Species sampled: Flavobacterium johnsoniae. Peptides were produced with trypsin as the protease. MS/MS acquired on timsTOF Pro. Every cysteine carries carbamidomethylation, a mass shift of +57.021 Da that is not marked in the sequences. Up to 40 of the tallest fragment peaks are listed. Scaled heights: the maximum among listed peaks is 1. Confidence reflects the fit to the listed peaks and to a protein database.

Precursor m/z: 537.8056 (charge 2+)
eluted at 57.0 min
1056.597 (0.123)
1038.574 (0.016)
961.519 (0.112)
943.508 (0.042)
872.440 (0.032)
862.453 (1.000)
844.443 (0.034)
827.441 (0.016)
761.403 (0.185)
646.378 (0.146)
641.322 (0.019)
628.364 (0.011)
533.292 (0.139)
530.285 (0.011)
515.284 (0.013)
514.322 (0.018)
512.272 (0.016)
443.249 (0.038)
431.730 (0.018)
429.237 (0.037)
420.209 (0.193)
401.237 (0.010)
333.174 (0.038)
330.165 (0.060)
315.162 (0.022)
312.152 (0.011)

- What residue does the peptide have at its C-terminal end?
  That is lysine (K).

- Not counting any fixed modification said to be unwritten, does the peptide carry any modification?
  Modifications to report: none.

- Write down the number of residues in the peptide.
  Its length is 10 residues.

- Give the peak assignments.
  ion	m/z
y3-H2O+	315.162
internal TDL	330.165
y3+	333.174
a4+	401.237
y4+	420.209
b4+	429.237
y8++	431.730
internal TDLL	443.249
y5-H2O+	515.284
y5+	533.292
y6-H2O+	628.364
y6+	646.378
y7+	761.403
y8-H2O+	844.443
y8+	862.453
y9-H2O+	943.508
y9+	961.519

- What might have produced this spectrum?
  1) LVTDLLSEGK, 99%

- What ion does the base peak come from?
  m/z: 862.453 | Ion: y8+ | Description: the last 8 residues (TDLLSEGK), charge 1+

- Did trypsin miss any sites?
  No missed cleavages.

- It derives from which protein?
  Thiol-disulfide isomerase or thioredoxin (SAMN05444388_11195, A0A1M5TEG4), residues 21 to 30 (shared; other genes: 1).